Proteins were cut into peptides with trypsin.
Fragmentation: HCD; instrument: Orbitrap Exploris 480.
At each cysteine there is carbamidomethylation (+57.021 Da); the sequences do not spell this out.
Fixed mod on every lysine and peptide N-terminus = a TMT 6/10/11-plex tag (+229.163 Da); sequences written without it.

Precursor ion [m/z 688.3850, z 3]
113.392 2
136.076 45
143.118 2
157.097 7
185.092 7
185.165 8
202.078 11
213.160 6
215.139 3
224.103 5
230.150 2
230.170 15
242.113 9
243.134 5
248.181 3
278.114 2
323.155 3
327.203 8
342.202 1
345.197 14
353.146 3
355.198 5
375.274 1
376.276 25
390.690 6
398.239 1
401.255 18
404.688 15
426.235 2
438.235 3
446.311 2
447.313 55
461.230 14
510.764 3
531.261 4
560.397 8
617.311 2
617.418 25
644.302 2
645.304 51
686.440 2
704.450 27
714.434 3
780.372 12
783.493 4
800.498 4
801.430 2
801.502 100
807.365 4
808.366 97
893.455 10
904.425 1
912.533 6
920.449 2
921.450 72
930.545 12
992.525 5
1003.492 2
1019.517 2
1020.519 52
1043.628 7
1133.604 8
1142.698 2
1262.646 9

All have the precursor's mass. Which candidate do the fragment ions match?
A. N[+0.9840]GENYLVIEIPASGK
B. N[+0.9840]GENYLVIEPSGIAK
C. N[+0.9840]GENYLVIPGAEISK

B (N[+0.9840]GENYLVIEPSGIAK).

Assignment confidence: 0.99
Explained peaks: Imm-Y (136.076); PS-CO internal (157.097); PS internal (185.092); LV-CO internal (185.165); LV internal (213.160); IE-CO internal (215.139); PSG-H2O internal (224.103); intact tag (230.170); PSG internal (242.113); IE internal (243.134); NY internal (278.114); VIE internal (342.202); b1 (345.197); PSGI internal (355.198); y1 (376.276); y6(2+) (401.255); PSGIA internal (426.235); y2 (447.313); b3 (531.261); y3 (560.397); a4 (617.311); y4 (617.418); b4 (645.304); y5-H2O (686.440); y5 (704.450); a5 (780.372); y6-H2O (783.493); y6 (801.502); b5 (808.366); a6 (893.455); b6-NH3 (904.425); y7-H2O (912.533); b6 (921.450); y7 (930.545); a7 (992.525); b7-NH3 (1003.492); b7 (1020.519); y8 (1043.628); b8 (1133.604); y9 (1142.698); b9 (1262.646)